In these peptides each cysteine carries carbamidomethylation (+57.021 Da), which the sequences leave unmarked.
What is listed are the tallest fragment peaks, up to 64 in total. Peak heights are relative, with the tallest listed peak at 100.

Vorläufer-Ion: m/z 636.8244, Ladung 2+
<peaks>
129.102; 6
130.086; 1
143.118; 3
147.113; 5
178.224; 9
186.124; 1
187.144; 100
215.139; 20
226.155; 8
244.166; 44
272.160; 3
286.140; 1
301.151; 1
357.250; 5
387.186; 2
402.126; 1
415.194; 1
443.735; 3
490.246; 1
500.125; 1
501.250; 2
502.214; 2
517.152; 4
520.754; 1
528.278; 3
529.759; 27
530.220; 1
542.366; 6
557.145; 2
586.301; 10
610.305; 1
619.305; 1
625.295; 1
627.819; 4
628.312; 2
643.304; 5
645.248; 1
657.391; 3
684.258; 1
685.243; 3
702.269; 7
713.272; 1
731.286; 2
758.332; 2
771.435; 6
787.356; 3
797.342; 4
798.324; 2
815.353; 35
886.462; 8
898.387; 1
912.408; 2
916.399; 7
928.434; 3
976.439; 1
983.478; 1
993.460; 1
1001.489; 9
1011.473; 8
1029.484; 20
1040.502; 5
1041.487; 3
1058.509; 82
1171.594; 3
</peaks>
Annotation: 129.102 is y1-H2O+, 130.086 is y1-NH3+, 147.113 is y1+, 186.124 is internal-GK, 187.144 is a2+, 215.139 is b2+, 226.155 is y2-H2O+, 244.166 is y2+, 272.160 is b3+, 286.140 is internal-LGD, 301.151 is internal-N[+0.9840]GK, 357.250 is y3+, 387.186 is b4+, 402.126 is internal-GDDN, 415.194 is internal-NN[+0.9840]GK, 443.735 is y8++, 501.250 is y9++, 502.214 is b5+, 520.754 is y10-H2O++, 529.759 is y10++, 542.366 is y5+, 586.301 is y11++, 627.819 is p-H2O++, 628.312 is p-NH3++, 657.391 is y6+, 713.272 is b7-H2O+, 731.286 is b7+, 771.435 is y7+, 886.462 is y8+, 898.387 is b9-H2O+, 916.399 is b9+, 983.478 is y9-H2O+, 1001.489 is y9+, 1011.473 is b10-H2O+, 1029.484 is b10+, 1040.502 is y10-H2O+, 1041.487 is y10-NH3+, 1058.509 is y10+, 1171.594 is y11+
Interpretation: TLGDDNN[+0.9840]GKIPK - 99%
Modifications: deamidation on N7 | Calculated mass: 1271.6357 Da | Share of listed intensity explained: 81% | Measured neutral mass: 1271.634 Da

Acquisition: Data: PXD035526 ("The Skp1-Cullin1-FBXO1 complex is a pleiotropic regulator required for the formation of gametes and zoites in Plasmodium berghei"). Taxon: Plasmodium berghei anka.